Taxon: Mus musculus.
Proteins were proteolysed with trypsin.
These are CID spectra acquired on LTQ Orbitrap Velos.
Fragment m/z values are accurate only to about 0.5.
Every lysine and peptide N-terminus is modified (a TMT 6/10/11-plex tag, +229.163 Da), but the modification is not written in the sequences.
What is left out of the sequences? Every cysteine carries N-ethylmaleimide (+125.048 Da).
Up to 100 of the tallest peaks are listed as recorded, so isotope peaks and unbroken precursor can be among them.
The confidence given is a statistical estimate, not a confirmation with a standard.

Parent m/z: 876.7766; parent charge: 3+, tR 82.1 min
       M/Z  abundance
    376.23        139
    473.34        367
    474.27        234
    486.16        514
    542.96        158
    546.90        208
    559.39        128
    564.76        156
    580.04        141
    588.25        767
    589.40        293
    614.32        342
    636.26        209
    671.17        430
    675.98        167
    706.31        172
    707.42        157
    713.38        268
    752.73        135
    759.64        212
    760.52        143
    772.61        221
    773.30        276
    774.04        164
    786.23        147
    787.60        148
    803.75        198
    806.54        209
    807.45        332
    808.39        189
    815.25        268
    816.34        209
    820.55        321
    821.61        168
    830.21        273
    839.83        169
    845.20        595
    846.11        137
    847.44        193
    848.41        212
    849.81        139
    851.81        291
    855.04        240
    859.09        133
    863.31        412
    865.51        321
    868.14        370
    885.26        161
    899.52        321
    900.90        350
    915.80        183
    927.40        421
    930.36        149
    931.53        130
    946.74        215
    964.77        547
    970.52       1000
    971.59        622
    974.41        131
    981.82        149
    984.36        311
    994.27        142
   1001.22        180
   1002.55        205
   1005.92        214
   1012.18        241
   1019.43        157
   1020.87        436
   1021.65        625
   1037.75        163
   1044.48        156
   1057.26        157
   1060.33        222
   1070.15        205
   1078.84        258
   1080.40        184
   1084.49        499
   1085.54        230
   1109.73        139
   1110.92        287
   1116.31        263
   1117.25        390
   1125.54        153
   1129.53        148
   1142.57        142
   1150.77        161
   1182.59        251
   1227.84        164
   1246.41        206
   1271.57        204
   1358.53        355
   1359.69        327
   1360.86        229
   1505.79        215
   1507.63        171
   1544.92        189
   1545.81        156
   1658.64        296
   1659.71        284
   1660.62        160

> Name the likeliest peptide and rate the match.
CVGVGESDGSIWNPDGIDPK
Estimated confidence: very strong

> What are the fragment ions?
y1 376.23 | y2 473.34 | y8^2+ 542.96 | y3 588.25 | y3 isotope 589.40 | b3 614.32 | b4 713.38 | b13^2+ 830.21 | y14^2+ 865.51 | b6 899.52 | y15^2+ 930.36 | b16^2+ 964.77 | y7 970.52 | y7 isotope 971.59 | b17^2+ 1020.87 | b18^2+ 1078.84 | y8 1084.49 | y8 isotope 1085.54 | b11 1358.53 | b11 isotope 1359.69 | b13 1658.64 | b13 isotope 1659.71